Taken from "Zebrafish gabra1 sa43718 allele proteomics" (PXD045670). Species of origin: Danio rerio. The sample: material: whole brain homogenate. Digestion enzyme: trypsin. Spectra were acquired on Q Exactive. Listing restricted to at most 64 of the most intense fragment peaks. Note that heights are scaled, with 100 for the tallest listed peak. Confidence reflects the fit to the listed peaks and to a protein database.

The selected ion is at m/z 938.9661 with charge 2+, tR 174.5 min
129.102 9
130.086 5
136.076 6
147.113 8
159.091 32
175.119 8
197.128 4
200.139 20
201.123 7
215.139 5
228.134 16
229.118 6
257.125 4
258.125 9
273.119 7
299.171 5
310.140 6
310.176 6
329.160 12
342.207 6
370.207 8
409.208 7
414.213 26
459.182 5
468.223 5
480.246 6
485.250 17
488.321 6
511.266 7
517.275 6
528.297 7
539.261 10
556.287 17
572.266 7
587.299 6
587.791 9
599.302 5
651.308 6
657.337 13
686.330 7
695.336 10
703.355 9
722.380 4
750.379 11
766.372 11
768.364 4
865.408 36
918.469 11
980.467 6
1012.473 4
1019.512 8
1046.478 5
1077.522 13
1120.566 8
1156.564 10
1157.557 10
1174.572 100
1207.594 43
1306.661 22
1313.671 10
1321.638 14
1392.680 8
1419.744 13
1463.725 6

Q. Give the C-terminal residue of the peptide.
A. K = lysine.

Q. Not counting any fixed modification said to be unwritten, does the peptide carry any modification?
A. None to report.

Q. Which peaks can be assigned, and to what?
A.
- 147.113: y1 +K
- 310.176: y2 +Y
- 695.336: y6
- 766.372: y7 +A
- 980.467: y9 +DV
- 1077.522: y10 +P
- 539.261: y10^2+
- 1174.572: y11 +P
- 587.791: y11^2+
- 1321.638: y12 +F
- 1392.680: y13 +A
- 1463.725: y14 +A
- 228.134: b2 +NL
- 414.213: b3 +W
- 485.250: b4 +A
- 556.287: b5 +A
- 703.355: b6 +F
- 129.102: y1-H2O
- 130.086: y1-NH3
- 1156.564: y11-H2O
- 468.223: b4-NH3
- 686.330: b6-NH3
- 200.139: a2
- 258.125: int. WA
- 310.140: int. PPD
- 329.160: int. WAA
- 409.208: int. PPDV
- 480.246: int. PPDVA
- 136.076: Y immonium
- 159.091: W immonium
- 1157.557: y11-H2O isotope

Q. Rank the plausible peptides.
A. NLWAAFPPDVAGNVDYK
Match confidence: 99%

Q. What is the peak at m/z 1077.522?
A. m/z 1077.522 represents y10, namely the last 10 residues (PDVAGNVDYK), charge 1+.

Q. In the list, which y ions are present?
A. y1, y2, y6, y7, y9, y10, y11, y12, y13 and y14.

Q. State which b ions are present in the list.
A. b2, b3, b4, b5 and b6.

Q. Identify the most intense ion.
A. You are looking at y11 at m/z 1174.572, which corresponds to the last 11 residues (PPDVAGNVDYK), charge 1+.